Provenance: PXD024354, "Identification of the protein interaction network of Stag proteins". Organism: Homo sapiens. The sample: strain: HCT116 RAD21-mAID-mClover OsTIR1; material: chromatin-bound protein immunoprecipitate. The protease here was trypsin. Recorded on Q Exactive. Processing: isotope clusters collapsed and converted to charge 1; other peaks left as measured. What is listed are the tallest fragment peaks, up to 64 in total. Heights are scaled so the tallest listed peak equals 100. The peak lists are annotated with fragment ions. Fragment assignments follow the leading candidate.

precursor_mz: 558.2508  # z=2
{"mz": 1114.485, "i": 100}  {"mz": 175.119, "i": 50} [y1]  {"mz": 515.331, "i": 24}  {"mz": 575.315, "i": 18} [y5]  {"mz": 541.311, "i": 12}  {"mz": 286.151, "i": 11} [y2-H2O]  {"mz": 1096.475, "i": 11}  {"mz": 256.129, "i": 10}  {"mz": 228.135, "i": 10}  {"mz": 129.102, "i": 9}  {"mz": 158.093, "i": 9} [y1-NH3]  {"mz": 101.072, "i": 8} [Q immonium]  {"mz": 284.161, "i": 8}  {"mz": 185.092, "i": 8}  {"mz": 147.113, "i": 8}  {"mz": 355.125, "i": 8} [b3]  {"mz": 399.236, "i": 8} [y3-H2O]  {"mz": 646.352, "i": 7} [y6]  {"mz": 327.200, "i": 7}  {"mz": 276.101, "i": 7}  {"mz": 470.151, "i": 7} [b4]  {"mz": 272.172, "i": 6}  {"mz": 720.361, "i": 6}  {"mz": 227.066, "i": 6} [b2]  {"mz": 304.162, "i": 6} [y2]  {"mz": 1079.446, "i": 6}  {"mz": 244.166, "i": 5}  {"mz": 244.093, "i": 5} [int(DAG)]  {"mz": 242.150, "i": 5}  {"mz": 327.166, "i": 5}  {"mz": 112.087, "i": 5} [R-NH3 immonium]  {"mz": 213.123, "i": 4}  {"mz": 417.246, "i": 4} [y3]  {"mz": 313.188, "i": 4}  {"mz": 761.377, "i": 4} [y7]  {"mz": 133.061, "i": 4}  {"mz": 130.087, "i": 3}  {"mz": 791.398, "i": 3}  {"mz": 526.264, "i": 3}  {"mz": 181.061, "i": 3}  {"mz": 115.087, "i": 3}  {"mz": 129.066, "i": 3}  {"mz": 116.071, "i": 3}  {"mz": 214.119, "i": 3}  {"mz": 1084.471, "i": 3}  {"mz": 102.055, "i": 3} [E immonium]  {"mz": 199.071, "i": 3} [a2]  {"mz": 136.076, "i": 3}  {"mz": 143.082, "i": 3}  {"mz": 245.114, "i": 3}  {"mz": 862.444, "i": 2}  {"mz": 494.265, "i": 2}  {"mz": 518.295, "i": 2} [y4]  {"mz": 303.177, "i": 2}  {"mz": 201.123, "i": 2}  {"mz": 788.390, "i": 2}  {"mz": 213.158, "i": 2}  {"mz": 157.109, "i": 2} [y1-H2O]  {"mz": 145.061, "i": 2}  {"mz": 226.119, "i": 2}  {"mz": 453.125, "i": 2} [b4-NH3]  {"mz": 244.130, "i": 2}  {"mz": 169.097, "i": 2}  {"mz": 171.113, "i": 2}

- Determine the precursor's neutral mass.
  1114.487 Da; that is (m/z − 1.00728) times 2.

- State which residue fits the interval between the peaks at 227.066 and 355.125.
  The difference is 128.059, which corresponds to glutamine (Q), residue mass 128.059.

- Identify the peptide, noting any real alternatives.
  [-17.0265]-QDQDAGTIER
Match confidence: confident

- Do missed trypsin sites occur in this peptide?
  No missed sites.

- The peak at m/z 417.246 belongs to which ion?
  Identity of m/z 417.246: y3 - the last 3 residues (IER), charge 1+.